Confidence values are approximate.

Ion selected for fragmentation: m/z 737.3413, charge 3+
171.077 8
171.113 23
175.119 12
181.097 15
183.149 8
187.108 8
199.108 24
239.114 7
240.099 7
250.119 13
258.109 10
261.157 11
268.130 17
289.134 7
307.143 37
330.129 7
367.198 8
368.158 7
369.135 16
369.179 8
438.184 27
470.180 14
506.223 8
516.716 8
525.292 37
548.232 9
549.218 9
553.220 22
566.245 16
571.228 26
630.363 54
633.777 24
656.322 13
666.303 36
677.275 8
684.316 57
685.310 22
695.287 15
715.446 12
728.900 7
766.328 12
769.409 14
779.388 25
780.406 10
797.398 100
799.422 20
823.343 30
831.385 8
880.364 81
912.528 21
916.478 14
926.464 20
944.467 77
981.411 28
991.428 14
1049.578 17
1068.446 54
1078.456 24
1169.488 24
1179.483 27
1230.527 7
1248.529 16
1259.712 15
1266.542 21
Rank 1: C[Carbamidomethyl]AHTTLLFPTSTGGAEQMC[Carbamidomethyl]K
Certainty: 0.99
Modified residues: carbamidomethylation on C1 and carbamidomethylation on C19 | Matched intensity: 69% | Bonds covered: 16 of 19 | Precursor neutral mass: 2209.002 Da | Residues whose order the peaks leave open: C1-H3, C19-K20
What each peak is: PT-CO internal at 171.113; PT-H2O internal at 181.097; PT internal at 199.108; HT internal at 239.114; EQ-H2O internal at 240.099; EQ internal at 258.109; y2-H2O at 289.134; y2 at 307.143; b3 at 369.135; y3 at 438.184; b4 at 470.180; y4-H2O at 548.232; y4-NH3 at 549.218; b5-H2O at 553.220; y4 at 566.245; b5 at 571.228; y12^2+ at 633.777; a6 at 656.322; b6-H2O at 666.303; y5-H2O at 677.275; b6 at 684.316; y5 at 695.287; y6 at 766.328; a7 at 769.409; b7-H2O at 779.388; b7 at 797.398; y7 at 823.343; y8 at 880.364; a8 at 916.478; b8-H2O at 926.464; b8 at 944.467; y9 at 981.411; y10 at 1068.446; y11 at 1169.488; y12-H2O at 1248.529; y12 at 1266.542

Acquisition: The sample was digested using trypsin. Fragmentation type: HCD.